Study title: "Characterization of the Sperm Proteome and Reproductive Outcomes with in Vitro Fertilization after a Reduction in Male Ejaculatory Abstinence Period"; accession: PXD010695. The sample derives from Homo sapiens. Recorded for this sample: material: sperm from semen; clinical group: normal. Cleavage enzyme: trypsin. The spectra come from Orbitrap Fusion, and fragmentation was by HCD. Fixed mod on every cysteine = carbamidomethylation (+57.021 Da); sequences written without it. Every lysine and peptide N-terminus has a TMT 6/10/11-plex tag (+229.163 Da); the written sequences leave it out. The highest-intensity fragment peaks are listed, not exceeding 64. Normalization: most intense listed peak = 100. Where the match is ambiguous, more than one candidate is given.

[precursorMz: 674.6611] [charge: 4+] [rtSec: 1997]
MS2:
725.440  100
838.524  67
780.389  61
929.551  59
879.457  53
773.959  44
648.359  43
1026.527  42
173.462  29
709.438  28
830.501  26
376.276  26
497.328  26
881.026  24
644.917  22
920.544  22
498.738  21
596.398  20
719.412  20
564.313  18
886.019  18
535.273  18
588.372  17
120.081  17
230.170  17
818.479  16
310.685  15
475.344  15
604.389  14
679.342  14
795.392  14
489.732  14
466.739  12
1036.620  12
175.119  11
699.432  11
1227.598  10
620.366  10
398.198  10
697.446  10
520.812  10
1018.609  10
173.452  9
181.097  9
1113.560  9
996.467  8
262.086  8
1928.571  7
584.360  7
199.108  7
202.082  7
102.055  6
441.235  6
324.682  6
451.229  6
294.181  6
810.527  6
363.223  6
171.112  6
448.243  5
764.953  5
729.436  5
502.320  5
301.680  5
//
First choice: PGIVELPTLEELKVDEVK, probability 90%
Calculated monoisotopic mass: 2694.6028 Da; Explained intensity: 55%; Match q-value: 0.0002; Precursor neutral mass: 2694.615 Da; Residues whose order the peaks leave open: P1-I3
Peak identities: y1 (376.276), y2 (475.344), y3 (604.389), y4 (719.412), y5 (818.479), y6++ (588.372), y7++ (644.917), y8++ (709.438), y9++ (773.959), y10++ (830.501), y11++ (881.026), y12++ (929.551), b3 (497.328), b4 (596.398), b5 (725.440), b6 (838.524), b8 (1036.620), y3-NH3++ (294.181), y9-H2O++ (764.953), y12-H2O++ (920.544), b8-H2O (1018.609), a5 (697.446), a6 (810.527), internal-GI (171.112), internal-PT-H2O (181.097), internal-PT (199.108), internal-ELPT (441.235), internal-EELK (729.436), imm(E) (102.055), tag ion (230.170)
Likely interfering peptide: AM[Oxidation]SIM[Oxidation]NSFVTDIFER (3+, m/z 674.67): y1 (175.119), b2 (448.243), y3 (451.229), b3 (535.273), y4 (564.313), b4 (648.359), y5 (679.342), y6 (780.389), b5 (795.392), y7 (879.457), b7 (996.467), y8 (1026.527), y9 (1113.560), y10 (1227.598)